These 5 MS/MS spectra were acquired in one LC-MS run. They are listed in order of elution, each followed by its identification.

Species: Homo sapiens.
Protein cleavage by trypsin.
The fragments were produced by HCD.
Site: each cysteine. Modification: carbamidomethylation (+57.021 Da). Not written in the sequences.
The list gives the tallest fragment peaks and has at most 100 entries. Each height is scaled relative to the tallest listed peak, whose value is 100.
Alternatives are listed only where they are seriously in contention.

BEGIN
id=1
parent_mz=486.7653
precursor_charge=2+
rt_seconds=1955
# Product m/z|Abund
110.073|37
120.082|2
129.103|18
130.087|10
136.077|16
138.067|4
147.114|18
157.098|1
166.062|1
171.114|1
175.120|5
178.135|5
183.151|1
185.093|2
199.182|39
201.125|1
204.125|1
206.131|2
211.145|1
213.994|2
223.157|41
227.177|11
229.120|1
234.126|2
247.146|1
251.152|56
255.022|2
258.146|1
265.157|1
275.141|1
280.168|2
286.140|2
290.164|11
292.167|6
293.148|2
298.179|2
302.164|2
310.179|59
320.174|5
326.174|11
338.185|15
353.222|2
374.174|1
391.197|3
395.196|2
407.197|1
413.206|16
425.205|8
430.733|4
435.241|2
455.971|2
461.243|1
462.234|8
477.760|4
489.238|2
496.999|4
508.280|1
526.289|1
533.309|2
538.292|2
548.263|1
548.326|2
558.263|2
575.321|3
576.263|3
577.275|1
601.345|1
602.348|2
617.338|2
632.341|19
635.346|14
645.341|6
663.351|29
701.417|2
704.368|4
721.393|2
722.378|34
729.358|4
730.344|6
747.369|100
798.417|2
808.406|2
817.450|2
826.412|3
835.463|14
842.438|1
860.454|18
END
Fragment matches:
147.114 y1 +K
310.179 y2 +Y
425.205 y3 +N(+0.98)
538.292 y4 +L
635.346 y5 +P
722.378 y6 +S
835.463 y7 +L
251.152 b2 +HL
338.185 b3 +S
435.241 b4 +P
548.326 b5 +L
663.351 b6 +N(+0.98)
826.412 b7 +Y
129.103 y1-H2O
130.087 y1-NH3
292.167 y2-H2O
407.197 y3-H2O
704.368 y6-H2O
817.450 y7-H2O
320.174 b3-H2O
645.341 b6-H2O
808.406 b7-H2O
223.157 a2
798.417 a7
477.760 parent-H2O^2+
157.098 internal SP-CO
183.151 internal PL-CO
185.093 internal SP
201.125 internal LS
211.145 internal PL
229.120 internal LN(+0.98)
280.168 internal LSP-H2O
298.179 internal LSP
326.174 internal PLN(+0.98)
413.206 internal SPLN(+0.98)
489.238 internal PLN(+0.98)Y
110.073 immonium H
136.077 immonium Y
Suggested sequence: HLSPLN(+0.98)YK
Estimated probability: 99%
Molecular formula: C45H69N11O13 | Precursor error: +8.6 ppm | Intensity explained: 60% | Order not fixed by the main ion series: none

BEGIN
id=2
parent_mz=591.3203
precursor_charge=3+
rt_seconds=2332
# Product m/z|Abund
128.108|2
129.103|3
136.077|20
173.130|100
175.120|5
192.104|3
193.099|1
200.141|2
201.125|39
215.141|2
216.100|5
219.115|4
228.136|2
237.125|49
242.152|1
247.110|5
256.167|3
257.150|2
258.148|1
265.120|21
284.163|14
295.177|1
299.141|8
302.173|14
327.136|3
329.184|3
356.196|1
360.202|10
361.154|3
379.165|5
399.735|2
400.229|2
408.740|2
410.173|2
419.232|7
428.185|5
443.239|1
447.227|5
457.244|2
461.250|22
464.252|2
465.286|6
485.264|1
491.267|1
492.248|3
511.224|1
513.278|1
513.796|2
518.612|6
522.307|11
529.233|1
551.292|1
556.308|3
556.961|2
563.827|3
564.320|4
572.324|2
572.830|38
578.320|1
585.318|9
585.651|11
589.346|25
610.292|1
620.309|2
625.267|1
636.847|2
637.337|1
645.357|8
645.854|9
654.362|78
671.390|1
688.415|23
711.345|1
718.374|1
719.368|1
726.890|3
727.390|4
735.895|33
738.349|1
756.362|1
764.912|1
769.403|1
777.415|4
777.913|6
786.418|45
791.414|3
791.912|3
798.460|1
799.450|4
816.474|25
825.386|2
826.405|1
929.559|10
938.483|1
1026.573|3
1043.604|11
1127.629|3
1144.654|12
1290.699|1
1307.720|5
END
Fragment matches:
175.120 y1 +R
360.202 y3 +GQ
461.250 y4 +T
589.346 y5 +K
295.177 y5^2+
688.415 y6 +V
816.474 y7 +Q
408.740 y7^2+
929.559 y8 +L
465.286 y8^2+
1043.604 y9 +N
522.307 y9^2+
1144.654 y10 +T
572.830 y10^2+
1307.720 y11 +Y
654.362 y11^2+
735.895 y12^2+ +Y
786.418 y13^2+ +T
201.125 b2 +SL
302.173 b3 +T
443.239 y4-H2O
572.324 y5-NH3
671.390 y6-NH3
798.460 y7-H2O
799.450 y7-NH3
399.735 y7-H2O^2+
400.229 y7-NH3^2+
1026.573 y9-NH3
513.796 y9-NH3^2+
1127.629 y10-NH3
563.827 y10-H2O^2+
564.320 y10-NH3^2+
1290.699 y11-NH3
645.357 y11-H2O^2+
645.854 y11-NH3^2+
726.890 y12-H2O^2+
777.415 y13-H2O^2+
777.913 y13-NH3^2+
284.163 b3-H2O
447.227 b4-H2O
610.292 b5-H2O
711.345 b6-H2O
825.386 b7-H2O
173.130 a2
585.318 parent-H2O^3+
585.651 parent-NH3^3+
200.141 internal NL-CO
215.141 internal LT
216.100 internal TN
228.136 internal NL
237.125 internal TY-CO
242.152 internal LQ
247.110 internal TY-H2O
265.120 internal TY
299.141 internal YY-CO
327.136 internal YY
329.184 internal TNL
356.196 internal NLQ
361.154 internal YTN-H2O
379.165 internal YTN
410.173 internal TYY-H2O
428.185 internal TYY
457.244 internal TNLQ
492.248 internal YTNL
529.233 internal TYYT
136.077 immonium Y
727.390 y12-H2O^2+ iso1
Suggested sequence: SLTYYTNLQVKTGQR
Estimated probability: 99%
Molecular formula: C78H126N22O25 | Precursor error: +7.1 ppm | Intensity explained: 92% | Order not fixed by the main ion series: S1-L2, G13-Q14

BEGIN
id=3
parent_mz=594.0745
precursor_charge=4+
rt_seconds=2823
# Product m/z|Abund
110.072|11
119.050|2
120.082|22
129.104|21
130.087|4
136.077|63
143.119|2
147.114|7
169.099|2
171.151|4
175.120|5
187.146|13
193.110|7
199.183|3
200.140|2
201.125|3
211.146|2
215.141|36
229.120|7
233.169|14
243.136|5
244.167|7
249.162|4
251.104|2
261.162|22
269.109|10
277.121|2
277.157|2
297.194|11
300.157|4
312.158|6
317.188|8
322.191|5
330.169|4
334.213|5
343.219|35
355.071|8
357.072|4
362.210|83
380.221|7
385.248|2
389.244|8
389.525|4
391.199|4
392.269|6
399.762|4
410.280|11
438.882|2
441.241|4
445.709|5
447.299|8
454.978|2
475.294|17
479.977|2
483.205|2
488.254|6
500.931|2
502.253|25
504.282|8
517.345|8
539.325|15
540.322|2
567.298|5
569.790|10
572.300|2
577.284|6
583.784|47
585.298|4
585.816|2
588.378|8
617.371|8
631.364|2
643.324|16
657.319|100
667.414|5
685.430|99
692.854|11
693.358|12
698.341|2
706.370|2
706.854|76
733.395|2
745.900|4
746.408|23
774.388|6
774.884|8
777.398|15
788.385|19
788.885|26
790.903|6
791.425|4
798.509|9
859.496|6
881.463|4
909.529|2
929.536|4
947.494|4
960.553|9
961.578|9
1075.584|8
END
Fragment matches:
147.114 y1 +K
389.244 y3 +LE
517.345 y4 +K
588.378 y5 +A
685.430 y6 +P
343.219 y6^2+
798.509 y7 +L
399.762 y7^2+
961.578 y8 +Y
269.109 b2 +HM
483.205 b4 +VD
445.709 b7^2+ +RHN
502.253 b8^2+ +L
583.784 b9^2+ +Y
389.525 b9^3+
657.319 b10^2+ +F
706.854 b11^2+ +V
788.385 b12^2+ +Y
129.104 y1-H2O
130.087 y1-NH3
667.414 y6-H2O
334.213 y6-H2O^2+
698.341 b11-NH3^2+
169.099 internal PA
200.140 internal AK
211.146 internal LP
215.141 internal LE-CO
243.136 internal LE
249.162 internal LY-CO
277.157 internal LY
297.194 internal PAK
391.199 internal NLY
410.280 internal LPAK
539.325 internal PAKLE
110.072 immonium H
120.082 immonium F
136.077 immonium Y
788.885 b12^2+ iso1
Suggested sequence: HMVDRHNLYFVYLPAKLEK
Estimated probability: 99%
Molecular formula: C111H169N29O27S | Precursor error: +9.5 ppm | Intensity explained: 61% | Order not fixed by the main ion series: H1-M2, V3-D4, R5-N7, L17-E18

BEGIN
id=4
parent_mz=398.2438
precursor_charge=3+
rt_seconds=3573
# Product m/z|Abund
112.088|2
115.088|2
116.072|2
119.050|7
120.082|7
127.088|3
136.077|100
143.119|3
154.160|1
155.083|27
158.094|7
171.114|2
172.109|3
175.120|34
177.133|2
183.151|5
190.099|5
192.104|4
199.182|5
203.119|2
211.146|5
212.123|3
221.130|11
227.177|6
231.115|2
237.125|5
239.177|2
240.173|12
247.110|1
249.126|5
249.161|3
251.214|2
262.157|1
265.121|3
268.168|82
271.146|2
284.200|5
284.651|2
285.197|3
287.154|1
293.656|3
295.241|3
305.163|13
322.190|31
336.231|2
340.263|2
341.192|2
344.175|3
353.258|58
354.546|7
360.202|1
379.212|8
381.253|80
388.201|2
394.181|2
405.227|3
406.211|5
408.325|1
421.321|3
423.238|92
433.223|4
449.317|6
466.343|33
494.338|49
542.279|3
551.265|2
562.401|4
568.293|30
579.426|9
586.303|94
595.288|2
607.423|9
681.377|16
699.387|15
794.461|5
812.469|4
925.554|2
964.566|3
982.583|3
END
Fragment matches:
175.120 y1 +R
322.190 y2 +F
423.238 y3 +T
212.123 y3^2+
586.303 y4 +Y
293.656 y4^2+
699.387 y5 +L
812.469 y6 +I
925.554 y7 +L
982.583 y8 +G
211.146 b2 +LP
268.168 b3 +G
381.253 b4 +L
494.338 b5 +I
607.423 b6 +L
158.094 y1-NH3
305.163 y2-NH3
405.227 y3-H2O
406.211 y3-NH3
203.119 y3-H2O^2+
568.293 y4-H2O
284.651 y4-H2O^2+
681.377 y5-H2O
341.192 y5-H2O^2+
794.461 y6-H2O
964.566 y8-H2O
183.151 a2
240.173 a3
353.258 a4
466.343 a5
579.426 a6
127.088 internal PG-CO
143.119 internal GL-CO
155.083 internal PG
171.114 internal GL
199.182 internal LI-CO
221.130 internal TF-CO
227.177 internal LI
231.115 internal TF-H2O
237.125 internal YT-CO
247.110 internal YT-H2O
249.126 internal TF
265.121 internal YT
284.200 internal GLI
340.263 internal LIL
112.088 immonium R-NH3
120.082 immonium F
136.077 immonium Y
Suggested sequence: LPGLILYTFR
Estimated probability: 99%
Molecular formula: C59H93N13O13 | Precursor error: +6.7 ppm | Intensity explained: 91% | Order not fixed by the main ion series: L1-P2

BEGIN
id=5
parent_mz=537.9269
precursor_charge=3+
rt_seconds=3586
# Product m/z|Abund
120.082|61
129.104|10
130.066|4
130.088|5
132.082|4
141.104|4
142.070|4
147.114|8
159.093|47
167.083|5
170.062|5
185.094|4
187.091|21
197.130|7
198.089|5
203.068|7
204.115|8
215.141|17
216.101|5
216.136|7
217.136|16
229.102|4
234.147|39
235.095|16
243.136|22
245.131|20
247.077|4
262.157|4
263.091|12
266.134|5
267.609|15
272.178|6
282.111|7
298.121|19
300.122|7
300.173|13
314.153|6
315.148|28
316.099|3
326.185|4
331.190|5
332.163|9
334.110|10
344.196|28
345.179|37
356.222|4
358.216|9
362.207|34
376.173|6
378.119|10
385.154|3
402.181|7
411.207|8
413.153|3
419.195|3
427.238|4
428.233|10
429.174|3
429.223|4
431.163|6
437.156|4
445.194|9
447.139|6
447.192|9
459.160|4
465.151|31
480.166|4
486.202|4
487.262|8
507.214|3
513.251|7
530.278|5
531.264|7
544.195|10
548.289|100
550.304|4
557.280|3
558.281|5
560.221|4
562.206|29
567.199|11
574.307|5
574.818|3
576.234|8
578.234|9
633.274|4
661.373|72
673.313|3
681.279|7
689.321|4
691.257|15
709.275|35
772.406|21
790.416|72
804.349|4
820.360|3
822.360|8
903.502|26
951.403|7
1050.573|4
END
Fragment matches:
147.114 y1 +K
234.147 y2 +S
362.207 y3 +Q
548.289 y4 +W
661.373 y5 +L
331.190 y5^2+
790.416 y6 +E
903.502 y7 +L
1050.573 y8 +F
263.091 b2 +MM
378.119 b3 +D
465.151 b4 +S
562.206 b5 +P
709.275 b6 +F
822.360 b7 +L
951.403 b8 +E
129.104 y1-H2O
130.088 y1-NH3
216.136 y2-H2O
344.196 y3-H2O
345.179 y3-NH3
530.278 y4-H2O
531.264 y4-NH3
266.134 y4-NH3^2+
772.406 y6-H2O
447.139 b4-H2O
544.195 b5-H2O
804.349 b7-H2O
235.095 a2
437.156 a4
681.279 a6
167.083 internal SP-H2O
185.094 internal SP
198.089 internal QS-H2O
203.068 internal DS
215.141 internal LE-CO
216.101 internal QS
217.136 internal PF-CO
243.136 internal LE
245.131 internal PF
247.077 internal MD
272.178 internal LW-CO
282.111 internal DSP-H2O
300.122 internal DSP
300.173 internal LW
314.153 internal SPF-H2O
315.148 internal WQ
316.099 internal MDS-H2O
332.163 internal SPF
334.110 internal MDS
356.222 internal LEL
358.216 internal PFL
402.181 internal WQS
428.233 internal LWQ
431.163 internal MDSP
447.192 internal DSPF
487.262 internal PFLE
557.280 internal ELWQ
120.082 immonium F
159.093 immonium W
Suggested sequence: MMDSPFLELWQSK
Estimated probability: 99%
Molecular formula: C73H110N16O21S2 | Precursor error: +7.2 ppm | Intensity explained: 81% | Order not fixed by the main ion series: none